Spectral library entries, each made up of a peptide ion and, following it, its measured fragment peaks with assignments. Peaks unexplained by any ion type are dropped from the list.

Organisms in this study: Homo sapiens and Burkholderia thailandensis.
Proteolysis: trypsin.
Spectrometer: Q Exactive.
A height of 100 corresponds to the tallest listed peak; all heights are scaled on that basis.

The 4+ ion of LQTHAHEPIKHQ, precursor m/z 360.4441
101.0710: 27 = Imm-Q / 102.0550: 50 = Imm-E
110.0720: 100 = Imm-H / 130.0500: 40 = y1-NH3
147.0770: 49 = y1 / 242.1500: 7 = b2
267.1090: 12 = y2-NH3 / 284.1360: 59 = y2
303.1740: 7 = y5-NH3++ / 310.1500: 8 = int. THA
311.6870: 44 = y5++ / 338.1470: 13 = int. AHE
366.1940: 9 = y9+++ / 367.2050: 15 = y6-H2O++
399.8750: 11 = y10+++ / 412.2300: 21 = y3
447.2100: 9 = int. THAH / 480.2570: 12 = b4
525.3140: 7 = y4 / 590.7970: 8 = y10-NH3++
605.3400: 7 = y5-NH3 / 622.3670: 47 = y5
Confidence: 0.99

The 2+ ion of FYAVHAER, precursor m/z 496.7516
102.0560: 7 = Imm-E / 110.0720: 40 = Imm-H
120.0810: 87 = Imm-F / 136.0760: 74 = Imm-Y
175.1190: 40 = y1 / 209.1030: 8 = int. HA
235.1080: 8 = int. YA / 256.6320: 35 = y4++
283.1440: 90 = a2 / 304.1610: 8 = y2
306.1660: 12 = y5++ / 308.1700: 6 = int. AVH
311.1390: 43 = b2 / 341.6850: 26 = y6++
375.1980: 28 = y3 / 382.1760: 24 = b3
423.2170: 22 = y7++ / 512.2580: 67 = y4
611.3260: 34 = y5 / 665.3330: 6 = y6-NH3
682.3630: 100 = y6 / 845.4300: 17 = y7
Confidence: 0.99

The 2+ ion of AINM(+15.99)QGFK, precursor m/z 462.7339
101.0720: 2 = Imm-Q / 120.0810: 4 = Imm-F
129.1020: 21 = y1-H2O / 130.0860: 6 = y1-NH3
147.1130: 10 = y1 / 157.1340: 100 = a2
185.1290: 15 = b2 / 294.1810: 3 = y2
299.1710: 2 = b3 / 351.2030: 8 = y3
370.6760: 3 = y6++ / 427.2160: 3 = y7++
447.1660: 2 = int. NM(+15.99)QG / 479.2620: 7 = y4
562.3010: 5 = y5-CH4SO / 626.3000: 5 = y5
676.3410: 39 = y6-CH4SO / 723.3140: 8 = y6-NH3
740.3400: 47 = y6
Confidence: 0.99

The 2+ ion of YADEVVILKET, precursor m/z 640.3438
102.0560: 10 = y1-H2O / 120.0660: 6 = y1
136.0760: 100 = Imm-Y / 207.1130: 56 = a2
213.1600: 9 = int. VI / 231.0970: 17 = y2-H2O
235.1070: 29 = b2 / 242.1860: 21 = int. LK
245.0770: 16 = int. DE / 312.2280: 4 = int. VVI
316.1140: 6 = int. ADE / 326.2430: 6 = int. VIL
344.1450: 16 = int. DEV / 350.1350: 27 = b3
359.1930: 5 = y3-H2O / 377.2030: 35 = y3
415.1830: 8 = int. ADEV / 441.2720: 4 = int. EVVI
443.2130: 12 = int. DEVV / 479.1770: 13 = b4
484.3120: 7 = int. ILKE / 490.2880: 21 = y4
550.2510: 6 = a5 / 578.2470: 11 = b5
603.3730: 15 = y5 / 684.4280: 5 = y6-H2O
702.4410: 20 = y6 / 790.3920: 4 = b7
801.5170: 8 = y7 / 1045.5820: 13 = y9
Confidence: 0.99